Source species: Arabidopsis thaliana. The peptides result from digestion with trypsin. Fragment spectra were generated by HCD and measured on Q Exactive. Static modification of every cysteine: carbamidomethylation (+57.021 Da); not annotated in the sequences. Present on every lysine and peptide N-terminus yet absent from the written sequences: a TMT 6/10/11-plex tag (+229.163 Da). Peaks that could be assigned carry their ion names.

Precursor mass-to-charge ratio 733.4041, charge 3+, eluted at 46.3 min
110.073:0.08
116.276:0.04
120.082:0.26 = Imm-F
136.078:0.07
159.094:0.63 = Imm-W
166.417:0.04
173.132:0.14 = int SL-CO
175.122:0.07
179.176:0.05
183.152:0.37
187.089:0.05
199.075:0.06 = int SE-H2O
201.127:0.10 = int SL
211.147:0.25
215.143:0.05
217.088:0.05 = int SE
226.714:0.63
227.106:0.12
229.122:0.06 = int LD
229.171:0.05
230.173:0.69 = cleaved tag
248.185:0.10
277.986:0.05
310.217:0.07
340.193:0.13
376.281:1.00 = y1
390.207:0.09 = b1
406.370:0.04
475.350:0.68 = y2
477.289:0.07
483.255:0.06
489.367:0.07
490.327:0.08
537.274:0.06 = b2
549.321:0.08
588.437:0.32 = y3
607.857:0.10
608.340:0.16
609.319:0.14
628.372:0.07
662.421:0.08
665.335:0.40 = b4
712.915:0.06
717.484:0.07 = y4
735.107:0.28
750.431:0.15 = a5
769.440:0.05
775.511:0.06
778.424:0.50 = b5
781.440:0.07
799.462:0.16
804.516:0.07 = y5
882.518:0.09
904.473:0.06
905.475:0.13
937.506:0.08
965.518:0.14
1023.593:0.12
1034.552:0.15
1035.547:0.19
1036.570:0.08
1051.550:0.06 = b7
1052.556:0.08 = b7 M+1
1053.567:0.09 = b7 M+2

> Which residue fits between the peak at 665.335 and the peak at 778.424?
They sit 113.089 apart, and that matches leucine or isoleucine (L/I) (residue mass 113.084).

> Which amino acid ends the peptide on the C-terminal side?
The residue is lysine (K).

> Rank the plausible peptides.
- CFAGLWSLDDSEIVK - high, 99%

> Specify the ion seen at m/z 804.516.
m/z 804.516: y5, the last 5 residues (SEIVK), charge 1+.

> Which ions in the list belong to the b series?
b1, b2, b4, b5 and b7.